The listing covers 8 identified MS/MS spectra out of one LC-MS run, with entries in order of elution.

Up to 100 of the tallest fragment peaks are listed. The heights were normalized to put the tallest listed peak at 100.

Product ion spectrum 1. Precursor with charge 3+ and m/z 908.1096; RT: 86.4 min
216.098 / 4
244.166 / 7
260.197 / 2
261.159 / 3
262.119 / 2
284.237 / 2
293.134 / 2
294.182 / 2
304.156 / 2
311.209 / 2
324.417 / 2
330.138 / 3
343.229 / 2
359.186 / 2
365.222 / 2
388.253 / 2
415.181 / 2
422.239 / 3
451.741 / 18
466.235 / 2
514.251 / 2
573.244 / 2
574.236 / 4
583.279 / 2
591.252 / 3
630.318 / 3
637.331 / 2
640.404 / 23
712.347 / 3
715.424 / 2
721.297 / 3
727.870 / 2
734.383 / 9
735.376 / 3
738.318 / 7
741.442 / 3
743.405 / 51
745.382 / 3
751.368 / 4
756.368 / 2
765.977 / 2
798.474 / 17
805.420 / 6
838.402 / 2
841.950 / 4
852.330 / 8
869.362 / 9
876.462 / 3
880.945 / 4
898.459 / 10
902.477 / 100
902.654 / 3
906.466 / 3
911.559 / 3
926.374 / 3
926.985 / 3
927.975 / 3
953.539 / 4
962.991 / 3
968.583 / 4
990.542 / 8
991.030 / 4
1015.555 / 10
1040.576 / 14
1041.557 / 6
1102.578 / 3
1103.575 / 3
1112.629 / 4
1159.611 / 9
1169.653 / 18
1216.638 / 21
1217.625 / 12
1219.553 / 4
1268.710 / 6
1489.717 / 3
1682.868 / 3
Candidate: FNNSQFMGPPVASQGGSLPASMQLQK picked at isotope +1
Conf.: probable, 90%
Peak assignments: 216.10 [internal SQ], 262.12 [b2], 294.18 [internal PPV], 330.14 [internal NSQ], 359.19 [y6-NH3^2+], 388.25 [y3], 451.74 [y8^2+], 573.24 [b5-H2O], 574.24 [b5-NH3], 591.25 [b5], 630.32 [y5-NH3], 721.30 [b6-NH3], 734.38 [y6], 738.32 [b6], 805.42 [y7], 852.33 [b7-NH3], 869.36 [b7], 898.46 [y18^2+], 902.48 [y8], 926.37 [b8], 926.99 [y19^2+], 1015.56 [y9], 1102.58 [y10], 1103.58 [y10 isotope], 1159.61 [y11], 1216.64 [y12], 1219.55 [b11]
Likely interfering peptide: SSRGELIPISPSTEVGGSGIGTPPSVLK (3+, m/z 908.16): 260.20 [y2], 640.40 [y6], 743.41 [b7], 798.47 [y8], 911.56 [y9], 953.54 [b9], 1040.58 [b10], 1112.63 [y12], 1169.65 [y13], 1268.71 [y14]

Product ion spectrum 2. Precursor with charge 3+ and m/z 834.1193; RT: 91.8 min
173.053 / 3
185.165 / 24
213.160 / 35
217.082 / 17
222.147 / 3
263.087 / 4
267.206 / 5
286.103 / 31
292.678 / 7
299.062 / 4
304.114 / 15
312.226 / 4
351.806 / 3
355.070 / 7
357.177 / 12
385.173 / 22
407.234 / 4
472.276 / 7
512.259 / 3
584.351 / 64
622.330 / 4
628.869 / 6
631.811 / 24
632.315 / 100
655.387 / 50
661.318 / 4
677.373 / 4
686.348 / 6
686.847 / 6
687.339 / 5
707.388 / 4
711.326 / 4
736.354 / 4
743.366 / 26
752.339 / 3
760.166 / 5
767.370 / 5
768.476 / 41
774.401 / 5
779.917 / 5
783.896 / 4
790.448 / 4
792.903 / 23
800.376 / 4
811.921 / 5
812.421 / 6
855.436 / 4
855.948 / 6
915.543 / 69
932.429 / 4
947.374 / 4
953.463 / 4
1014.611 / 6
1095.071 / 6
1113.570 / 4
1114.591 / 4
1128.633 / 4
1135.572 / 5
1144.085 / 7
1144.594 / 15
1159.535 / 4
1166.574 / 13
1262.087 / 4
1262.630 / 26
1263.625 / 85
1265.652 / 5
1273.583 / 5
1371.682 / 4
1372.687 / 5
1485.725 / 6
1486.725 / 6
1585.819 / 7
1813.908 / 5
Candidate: VLVNLNHPPEEENVFLAPQLAR picked at isotope +1
Conf.: probable, 90%
Peak assignments: 185.17 [a2], 213.16 [b2], 292.68 [y5^2+], 312.23 [b3], 584.35 [y5], 655.39 [y6], 686.35 [b12^2+], 686.85 [b12^2+ isotope], 743.37 [b13^2+], 768.48 [y7], 783.90 [b14-H2O^2+], 790.45 [b7], 792.90 [b14^2+], 855.44 [y15^2+], 915.54 [y8], 1014.61 [y9], 1128.63 [y10], 1135.57 [y20-NH3^2+], 1144.09 [y20^2+], 1144.59 [y20^2+ isotope], 1371.68 [b12], 1372.69 [b12 isotope], 1485.73 [b13], 1486.73 [b13 isotope]

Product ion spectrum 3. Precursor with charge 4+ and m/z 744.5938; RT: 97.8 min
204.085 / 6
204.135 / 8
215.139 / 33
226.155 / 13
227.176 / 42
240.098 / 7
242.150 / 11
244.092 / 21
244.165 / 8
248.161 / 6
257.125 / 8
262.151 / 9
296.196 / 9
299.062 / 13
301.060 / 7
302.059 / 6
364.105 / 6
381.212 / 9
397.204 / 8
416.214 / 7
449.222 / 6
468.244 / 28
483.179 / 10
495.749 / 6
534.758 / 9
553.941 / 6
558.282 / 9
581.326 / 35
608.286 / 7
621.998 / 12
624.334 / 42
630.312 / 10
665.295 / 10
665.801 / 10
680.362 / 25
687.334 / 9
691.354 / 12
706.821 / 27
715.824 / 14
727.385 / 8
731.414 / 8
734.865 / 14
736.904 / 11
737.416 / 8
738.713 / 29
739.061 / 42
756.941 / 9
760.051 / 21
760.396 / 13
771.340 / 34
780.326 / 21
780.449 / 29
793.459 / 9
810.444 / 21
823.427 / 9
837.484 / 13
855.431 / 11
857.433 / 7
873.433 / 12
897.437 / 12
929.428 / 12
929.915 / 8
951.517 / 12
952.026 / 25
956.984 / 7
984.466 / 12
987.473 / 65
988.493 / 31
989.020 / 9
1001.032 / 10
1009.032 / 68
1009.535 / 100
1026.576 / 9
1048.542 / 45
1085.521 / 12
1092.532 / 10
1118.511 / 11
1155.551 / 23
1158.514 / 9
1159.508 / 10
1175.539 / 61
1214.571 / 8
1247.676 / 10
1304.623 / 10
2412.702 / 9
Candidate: LLDRNQDETEDTELQGMNEYLSSFK
Conf.: secure, 99%
Peak assignments: 227.18 [b2], 381.21 [y3], 468.24 [y4], 534.76 [b9-NH3^2+], 581.33 [y5], 665.30 [b11^2+], 665.80 [b11^2+ isotope], 706.82 [b12-H2O^2+], 715.82 [b12^2+], 771.34 [b13-H2O^2+], 855.43 [b7], 873.43 [y7], 929.43 [b16^2+], 984.47 [b8], 987.47 [y8], 1085.52 [b9], 1118.51 [y9], 1158.51 [y10-NH3], 1159.51 [y10-NH3 isotope], 1175.54 [y10], 1214.57 [b10]

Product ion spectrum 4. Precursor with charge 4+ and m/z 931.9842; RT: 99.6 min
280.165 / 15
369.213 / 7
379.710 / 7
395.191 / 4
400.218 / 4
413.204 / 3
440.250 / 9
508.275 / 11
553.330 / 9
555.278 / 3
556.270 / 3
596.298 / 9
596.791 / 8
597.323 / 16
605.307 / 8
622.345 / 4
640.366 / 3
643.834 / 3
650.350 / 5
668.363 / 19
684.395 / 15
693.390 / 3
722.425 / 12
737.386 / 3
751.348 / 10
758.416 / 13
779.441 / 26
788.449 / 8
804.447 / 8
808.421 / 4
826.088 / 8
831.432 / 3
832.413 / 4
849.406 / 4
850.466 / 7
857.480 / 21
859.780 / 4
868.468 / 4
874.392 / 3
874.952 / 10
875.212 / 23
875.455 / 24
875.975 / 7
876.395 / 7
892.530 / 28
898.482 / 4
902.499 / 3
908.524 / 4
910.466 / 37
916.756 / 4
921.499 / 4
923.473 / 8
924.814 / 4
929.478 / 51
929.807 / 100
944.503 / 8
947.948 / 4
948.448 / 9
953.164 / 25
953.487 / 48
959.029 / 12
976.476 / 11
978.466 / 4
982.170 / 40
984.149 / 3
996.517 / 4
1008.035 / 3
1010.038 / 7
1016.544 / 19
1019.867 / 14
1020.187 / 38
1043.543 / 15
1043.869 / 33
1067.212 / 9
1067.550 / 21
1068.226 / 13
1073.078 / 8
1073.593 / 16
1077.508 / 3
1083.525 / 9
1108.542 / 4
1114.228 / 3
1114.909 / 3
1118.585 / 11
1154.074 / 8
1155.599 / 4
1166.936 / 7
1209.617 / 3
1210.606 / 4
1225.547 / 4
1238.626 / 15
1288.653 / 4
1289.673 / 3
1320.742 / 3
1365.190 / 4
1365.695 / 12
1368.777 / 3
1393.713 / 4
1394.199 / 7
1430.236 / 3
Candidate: DLPSLAALSAGPGVGLC[Carbamidomethyl]EEHGSPAAPQHLLGPGPVAGPK
Conf.: probable, 90%
Peak assignments: 369.21 [internal PSLA], 395.19 [b4-H2O], 413.20 [b4], 440.25 [internal PSLAA], 508.28 [b5-H2O], 597.32 [b6], 640.37 [a7], 650.35 [b7-H2O], 668.36 [b7], 684.40 [y14^2+], 722.43 [y8], 779.44 [y9], 826.09 [y25^3+], 850.47 [b9-H2O], 868.47 [b9], 874.95 [y37^4+], 875.98 [y19^2+], 892.53 [y10], 910.47 [y28^3+], 921.50 [b10-H2O], 929.48 [y29^3+], 929.81 [y29^3+ isotope], 944.50 [y20^2+], 953.16 [y30^3+], 982.17 [y31^3+], 996.52 [b11], 1019.87 [y32^3+], 1043.54 [y33^3+], 1043.87 [y33^3+ isotope], 1067.21 [y34^3+], 1067.55 [y34^3+ isotope], 1108.54 [b23^2+], 1118.59 [b35^3+], 1238.63 [y25^2+], 1365.19 [y28^2+], 1365.70 [y28^2+ isotope], 1393.71 [y29^2+]

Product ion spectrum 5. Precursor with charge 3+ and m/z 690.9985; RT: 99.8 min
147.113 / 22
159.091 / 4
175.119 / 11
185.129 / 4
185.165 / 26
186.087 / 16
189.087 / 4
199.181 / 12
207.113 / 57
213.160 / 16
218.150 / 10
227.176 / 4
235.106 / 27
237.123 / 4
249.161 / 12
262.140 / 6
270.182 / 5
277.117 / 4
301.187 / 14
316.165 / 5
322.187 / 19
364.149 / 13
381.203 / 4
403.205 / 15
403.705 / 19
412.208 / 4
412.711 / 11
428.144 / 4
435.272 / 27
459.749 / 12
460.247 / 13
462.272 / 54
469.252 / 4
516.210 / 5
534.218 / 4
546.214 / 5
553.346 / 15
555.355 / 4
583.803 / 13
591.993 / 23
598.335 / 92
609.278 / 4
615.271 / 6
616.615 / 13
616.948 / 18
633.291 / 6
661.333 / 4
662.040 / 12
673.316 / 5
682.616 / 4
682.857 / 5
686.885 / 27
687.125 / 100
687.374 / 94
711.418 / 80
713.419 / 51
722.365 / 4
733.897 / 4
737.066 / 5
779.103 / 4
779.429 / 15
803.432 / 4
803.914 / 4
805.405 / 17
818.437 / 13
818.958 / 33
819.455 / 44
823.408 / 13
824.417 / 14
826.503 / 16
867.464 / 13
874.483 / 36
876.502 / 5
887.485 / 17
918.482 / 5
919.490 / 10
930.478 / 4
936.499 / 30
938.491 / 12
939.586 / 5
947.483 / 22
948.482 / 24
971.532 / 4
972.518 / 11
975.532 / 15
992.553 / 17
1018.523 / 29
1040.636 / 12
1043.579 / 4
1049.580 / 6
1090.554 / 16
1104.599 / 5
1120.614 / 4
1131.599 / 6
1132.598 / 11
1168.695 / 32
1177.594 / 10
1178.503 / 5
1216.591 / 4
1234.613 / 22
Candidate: SFESTVGQGSDTYIYIFR picked at isotope +1
Conf.: probable, 90%
Peak assignments: 175.12 [y1], 207.11 [a2], 235.11 [b2], 322.19 [y2], 364.15 [b3], 435.27 [y3], 534.22 [b5-H2O], 598.34 [y4], 633.29 [b6-H2O], 711.42 [y5], 874.48 [y6], 975.53 [y7], 1090.55 [y8], 1177.59 [y9], 1178.50 [b12-H2O], 1216.59 [y10-H2O], 1234.61 [y10]

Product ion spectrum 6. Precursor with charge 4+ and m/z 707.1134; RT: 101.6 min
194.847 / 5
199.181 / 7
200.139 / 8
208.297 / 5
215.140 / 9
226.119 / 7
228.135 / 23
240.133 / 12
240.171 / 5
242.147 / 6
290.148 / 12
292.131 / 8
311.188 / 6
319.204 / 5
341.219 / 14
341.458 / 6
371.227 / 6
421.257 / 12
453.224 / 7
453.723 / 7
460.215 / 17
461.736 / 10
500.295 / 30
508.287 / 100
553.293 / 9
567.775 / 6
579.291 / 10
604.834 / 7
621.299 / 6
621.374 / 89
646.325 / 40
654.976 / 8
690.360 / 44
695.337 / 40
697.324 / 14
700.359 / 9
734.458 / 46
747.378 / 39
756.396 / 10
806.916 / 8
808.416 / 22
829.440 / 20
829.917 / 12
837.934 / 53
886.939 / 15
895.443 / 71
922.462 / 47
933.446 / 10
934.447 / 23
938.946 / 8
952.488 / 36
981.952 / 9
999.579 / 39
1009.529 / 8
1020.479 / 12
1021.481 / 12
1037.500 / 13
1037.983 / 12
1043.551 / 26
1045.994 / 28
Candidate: LTHDVELNLDYERYNSQLLSFVR picked at isotope +1
Conf.: probable, 90%
Peak assignments: 200.14 [internal LN-CO], 215.14 [b2], 228.14 [internal LN], 311.19 [y5^2+], 341.22 [internal LNL], 421.26 [y3], 453.22 [b8-NH3^2+], 453.72 [b8-NH3^2+ isotope], 461.74 [b8^2+], 508.29 [y4], 604.83 [y10-H2O^2+], 621.37 [y5], 654.98 [b16^3+], 695.34 [b6], 734.46 [y6], 756.40 [y12^2+], 808.42 [b7], 837.93 [y13^2+], 886.94 [y14-NH3^2+], 895.44 [y14^2+], 922.46 [b8], 981.95 [b16^2+], 1037.50 [b17-NH3^2+], 1045.99 [b17^2+]

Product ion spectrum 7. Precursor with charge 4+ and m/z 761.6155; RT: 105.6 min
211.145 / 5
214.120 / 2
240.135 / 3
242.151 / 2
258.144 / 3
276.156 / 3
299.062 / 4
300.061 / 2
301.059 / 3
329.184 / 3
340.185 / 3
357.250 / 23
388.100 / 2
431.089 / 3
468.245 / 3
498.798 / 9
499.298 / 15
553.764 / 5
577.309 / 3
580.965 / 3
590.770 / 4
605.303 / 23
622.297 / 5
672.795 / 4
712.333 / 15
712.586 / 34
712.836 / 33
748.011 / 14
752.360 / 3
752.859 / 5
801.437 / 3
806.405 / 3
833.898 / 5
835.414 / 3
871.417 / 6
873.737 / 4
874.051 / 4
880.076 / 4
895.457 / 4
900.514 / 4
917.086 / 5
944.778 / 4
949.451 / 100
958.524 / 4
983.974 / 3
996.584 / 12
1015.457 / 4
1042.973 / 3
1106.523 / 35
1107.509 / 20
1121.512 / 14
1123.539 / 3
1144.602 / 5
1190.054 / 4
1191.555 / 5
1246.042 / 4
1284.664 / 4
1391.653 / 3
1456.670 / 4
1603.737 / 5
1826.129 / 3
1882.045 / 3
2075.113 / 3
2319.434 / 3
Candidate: PVPLEQHPDYAEYIFHPMDLC[Carbamidomethyl]TLEK picked at isotope +1
Conf.: probable, 90%
Peak assignments: 258.14 [y2-H2O], 276.16 [y2], 340.19 [internal PLE], 468.25 [internal PLEQ], 553.76 [y9^2+], 605.30 [internal PLEQH], 622.30 [y10^2+], 712.33 [y23^4+], 712.59 [y23^4+ isotope], 712.84 [y23^4+ 2nd isotope], 748.01 [y18^3+], 752.36 [y12^2+], 752.86 [y12^2+ isotope], 801.44 [b7], 833.90 [y13^2+], 917.09 [y22^3+], 949.45 [y23^3+], 1015.46 [y16^2+], 1106.52 [y9], 1121.51 [y18^2+], 1190.05 [y19^2+]

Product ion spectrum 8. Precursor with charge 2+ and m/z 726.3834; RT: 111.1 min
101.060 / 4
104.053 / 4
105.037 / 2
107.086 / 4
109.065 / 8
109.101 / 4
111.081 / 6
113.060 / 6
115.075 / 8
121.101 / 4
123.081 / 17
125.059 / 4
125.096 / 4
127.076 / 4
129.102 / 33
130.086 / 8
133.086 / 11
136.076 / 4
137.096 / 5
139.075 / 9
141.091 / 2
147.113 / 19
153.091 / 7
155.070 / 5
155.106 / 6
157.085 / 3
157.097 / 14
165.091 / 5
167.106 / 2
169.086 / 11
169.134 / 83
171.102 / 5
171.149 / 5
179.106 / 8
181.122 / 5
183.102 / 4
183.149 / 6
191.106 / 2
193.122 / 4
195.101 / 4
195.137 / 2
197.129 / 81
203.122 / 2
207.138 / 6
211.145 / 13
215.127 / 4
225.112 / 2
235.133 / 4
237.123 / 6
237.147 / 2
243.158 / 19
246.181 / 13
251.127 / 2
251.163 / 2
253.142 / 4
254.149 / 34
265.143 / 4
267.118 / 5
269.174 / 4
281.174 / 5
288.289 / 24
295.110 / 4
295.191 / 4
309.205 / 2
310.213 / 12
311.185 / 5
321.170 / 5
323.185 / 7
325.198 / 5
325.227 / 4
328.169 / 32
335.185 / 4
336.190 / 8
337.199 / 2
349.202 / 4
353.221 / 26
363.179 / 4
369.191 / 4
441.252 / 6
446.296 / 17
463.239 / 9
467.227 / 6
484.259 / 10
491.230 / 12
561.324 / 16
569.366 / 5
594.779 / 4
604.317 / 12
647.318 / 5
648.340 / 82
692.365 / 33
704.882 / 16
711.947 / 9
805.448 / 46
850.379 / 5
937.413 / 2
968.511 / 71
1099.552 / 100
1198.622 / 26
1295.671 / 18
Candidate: [Carbamyl]-LPVMYLMDSIVK
Conf.: secure, 99%
Peak assignments: 104.05 [imm(M)], 129.10 [a1], 130.09 [y1-NH3], 136.08 [imm(Y)], 147.11 [y1], 157.10 [b1], 169.13 [internal PV-CO], 197.13 [internal PV], 246.18 [y2], 254.15 [b2], 267.12 [internal MY-CO], 295.11 [internal MY], 325.23 [a3], 328.17 [internal PVM], 353.22 [b3], 446.30 [y4], 484.26 [b4], 491.23 [internal PVMY], 561.32 [y5], 604.32 [internal PVMYL], 647.32 [b5], 648.34 [y11^2+], 692.37 [y6], 805.45 [y7], 968.51 [y8], 1099.55 [y9], 1198.62 [y10], 1295.67 [y11]

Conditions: Sample: Homo sapiens. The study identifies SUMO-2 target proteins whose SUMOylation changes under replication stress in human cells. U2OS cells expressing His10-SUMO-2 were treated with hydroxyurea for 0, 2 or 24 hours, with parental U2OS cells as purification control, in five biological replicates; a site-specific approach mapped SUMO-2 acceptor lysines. Digestion: trypsin. Fragmentation: HCD.